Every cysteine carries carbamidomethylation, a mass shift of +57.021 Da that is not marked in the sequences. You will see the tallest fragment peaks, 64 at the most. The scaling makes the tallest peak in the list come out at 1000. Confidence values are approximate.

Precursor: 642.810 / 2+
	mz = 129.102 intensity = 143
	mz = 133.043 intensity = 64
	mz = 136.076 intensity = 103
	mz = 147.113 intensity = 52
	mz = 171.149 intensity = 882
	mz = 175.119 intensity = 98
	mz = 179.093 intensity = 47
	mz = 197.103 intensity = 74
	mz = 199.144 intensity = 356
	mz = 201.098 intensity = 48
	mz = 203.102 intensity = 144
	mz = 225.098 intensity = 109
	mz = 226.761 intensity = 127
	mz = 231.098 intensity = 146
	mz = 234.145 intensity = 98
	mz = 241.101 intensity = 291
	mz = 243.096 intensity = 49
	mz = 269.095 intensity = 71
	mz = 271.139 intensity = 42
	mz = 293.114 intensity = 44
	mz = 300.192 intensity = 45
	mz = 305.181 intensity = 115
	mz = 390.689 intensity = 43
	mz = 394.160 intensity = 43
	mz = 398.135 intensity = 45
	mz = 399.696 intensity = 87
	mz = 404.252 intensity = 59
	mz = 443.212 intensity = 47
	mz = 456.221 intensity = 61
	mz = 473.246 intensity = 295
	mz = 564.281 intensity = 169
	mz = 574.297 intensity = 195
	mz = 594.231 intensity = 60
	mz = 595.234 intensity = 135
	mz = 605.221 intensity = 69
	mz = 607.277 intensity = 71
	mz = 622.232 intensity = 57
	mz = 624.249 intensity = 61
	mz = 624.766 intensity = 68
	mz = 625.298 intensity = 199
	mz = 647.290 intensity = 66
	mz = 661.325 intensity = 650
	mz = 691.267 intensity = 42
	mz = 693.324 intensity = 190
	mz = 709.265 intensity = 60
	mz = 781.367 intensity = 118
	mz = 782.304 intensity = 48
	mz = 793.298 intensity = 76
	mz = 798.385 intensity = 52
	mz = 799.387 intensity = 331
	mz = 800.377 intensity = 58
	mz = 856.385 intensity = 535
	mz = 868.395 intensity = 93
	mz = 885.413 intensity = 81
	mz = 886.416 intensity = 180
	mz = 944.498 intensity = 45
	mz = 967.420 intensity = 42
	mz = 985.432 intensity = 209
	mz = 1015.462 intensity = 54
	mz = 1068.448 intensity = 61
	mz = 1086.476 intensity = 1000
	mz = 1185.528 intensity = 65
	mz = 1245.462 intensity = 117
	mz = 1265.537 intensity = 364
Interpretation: VVTEYECVASK (confidence 99%)
Modified residues: only the fixed ones; Elemental formula: C55H89N13O20S; Calculated monoisotopic mass: 1283.6068 Da; Explained intensity: 47%; Backbone bonds with an ion: 9 of 10; Observed mass: 1283.605 Da
Fragment assignments: 147.113 y1; 234.145 y2; 305.181 y3; 404.252 y4; 564.281 y5; 693.324 y6; 856.385 y7; 985.432 y8; 1086.476 y9; 199.144 b2; 300.192 b3; 129.102 y1-H2O; 967.420 y8-H2O; 171.149 a2; 203.102 internal TE-CO; 231.098 internal TE; 293.114 internal EY; 394.160 internal TEY; 133.043 imm(C(cam)); 136.076 imm(Y)

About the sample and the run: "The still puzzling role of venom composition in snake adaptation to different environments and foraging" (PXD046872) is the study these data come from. The peptides come from proteins digested with trypsin. Spectra from Orbitrap Exploris 480.